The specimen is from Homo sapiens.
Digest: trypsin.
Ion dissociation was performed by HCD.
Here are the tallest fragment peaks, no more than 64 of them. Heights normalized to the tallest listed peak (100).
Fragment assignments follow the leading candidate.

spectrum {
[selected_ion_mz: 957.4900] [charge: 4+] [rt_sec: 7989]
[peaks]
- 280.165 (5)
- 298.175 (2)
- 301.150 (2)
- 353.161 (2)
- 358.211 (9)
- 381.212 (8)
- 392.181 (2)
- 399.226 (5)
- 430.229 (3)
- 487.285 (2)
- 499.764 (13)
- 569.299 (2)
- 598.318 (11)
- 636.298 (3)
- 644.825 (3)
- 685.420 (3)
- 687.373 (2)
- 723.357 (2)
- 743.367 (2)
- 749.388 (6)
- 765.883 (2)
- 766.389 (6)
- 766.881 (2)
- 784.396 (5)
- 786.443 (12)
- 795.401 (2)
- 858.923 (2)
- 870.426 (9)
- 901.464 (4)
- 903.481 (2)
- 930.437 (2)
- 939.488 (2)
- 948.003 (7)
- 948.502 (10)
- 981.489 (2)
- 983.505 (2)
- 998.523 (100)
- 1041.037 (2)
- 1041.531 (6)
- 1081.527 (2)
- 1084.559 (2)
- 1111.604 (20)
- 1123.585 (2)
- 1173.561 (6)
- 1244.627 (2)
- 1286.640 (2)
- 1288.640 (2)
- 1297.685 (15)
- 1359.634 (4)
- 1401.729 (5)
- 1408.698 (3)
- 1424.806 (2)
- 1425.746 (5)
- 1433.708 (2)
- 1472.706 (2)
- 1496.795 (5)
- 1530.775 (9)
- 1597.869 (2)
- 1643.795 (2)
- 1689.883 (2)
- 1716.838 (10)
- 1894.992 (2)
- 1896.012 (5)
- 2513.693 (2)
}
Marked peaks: 280.165 (int PSL-H2O), 298.175 (int PSL), 301.150 (int TAQ), 358.211 (int PFL), 392.181 (int LYD), 430.229 (y(4)+), 499.764 (y(9)++), 569.299 (y(5)-NH3+), 598.318 (int PSLTAQ), 636.298 (int PFLYD), 687.373 (y(6)+), 743.367 (b(13)-H2O++), 749.388 (int PFLYDL), 786.443 (y(7)+), 901.464 (y(8)+), 939.488 (y(17)-NH3++), 948.003 (y(17)++), 948.502 (y(17)++ isotope), 981.489 (y(9)-NH3+), 998.523 (y(9)+), 1041.037 (y(18)++), 1041.531 (y(18)++ isotope), 1111.604 (y(10)+), 1297.685 (y(11)+), 1408.698 (y(12)-NH3+), 1425.746 (y(12)+), 1496.795 (y(13)+), 1894.992 (y(17)+)
Plausible peptides:
1. NTPFLYDLVMTHALEWPSLTAQWLPDVTRPEGK selected as M+1 (confidence 90%)
Mods: none; Chemical formula: C177H265N43O50S; Share of listed intensity explained: 67%; Bond coverage: 11 of 32; Protein match: Histone-binding protein RBBP4 (RBBP4, Q09028); Residues: 27-59; Taxon: Homo sapiens; Neutral mass: 3825.931 Da (M+1 peak); Order not fixed by the main ion series: N1-E15, P17-T20, T28-R29, P30-K33